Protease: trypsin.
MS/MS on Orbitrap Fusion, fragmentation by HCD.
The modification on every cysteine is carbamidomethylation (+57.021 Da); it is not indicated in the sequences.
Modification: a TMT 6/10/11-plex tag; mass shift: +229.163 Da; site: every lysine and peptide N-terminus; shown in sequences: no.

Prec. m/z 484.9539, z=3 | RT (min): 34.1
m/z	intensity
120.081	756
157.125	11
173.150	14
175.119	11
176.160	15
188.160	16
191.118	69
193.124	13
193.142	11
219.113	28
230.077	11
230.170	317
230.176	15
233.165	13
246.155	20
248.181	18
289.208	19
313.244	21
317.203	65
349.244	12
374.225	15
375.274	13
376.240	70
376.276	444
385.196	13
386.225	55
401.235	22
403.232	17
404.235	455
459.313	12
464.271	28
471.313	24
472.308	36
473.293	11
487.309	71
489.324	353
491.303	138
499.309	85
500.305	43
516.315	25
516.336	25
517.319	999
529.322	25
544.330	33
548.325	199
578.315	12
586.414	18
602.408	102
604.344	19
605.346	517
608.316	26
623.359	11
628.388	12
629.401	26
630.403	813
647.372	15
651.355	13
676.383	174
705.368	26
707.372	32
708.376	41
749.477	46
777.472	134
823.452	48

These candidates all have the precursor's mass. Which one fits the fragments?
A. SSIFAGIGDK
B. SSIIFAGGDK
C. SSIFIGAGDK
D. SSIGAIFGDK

It's B: SSIIFAGGDK.

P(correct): 99%
Assigned peaks: 120.081 (immonium F), 191.118 (FA-CO internal), 219.113 (FA internal), 230.077 (GGD internal), 230.170 (cleaved tag), 246.155 (y2²⁺), 289.208 (a1), 317.203 (b1), 376.240 (a2), 376.276 (y1), 386.225 (b2-H2O), 404.235 (b2), 473.293 (y2-H2O), 489.324 (a3), 491.303 (y2), 499.309 (b3-H2O), 517.319 (b3), 548.325 (y3), 602.408 (a4), 605.346 (y4), 630.403 (b4), 676.383 (y5), 749.477 (a5), 777.472 (b5), 823.452 (y6)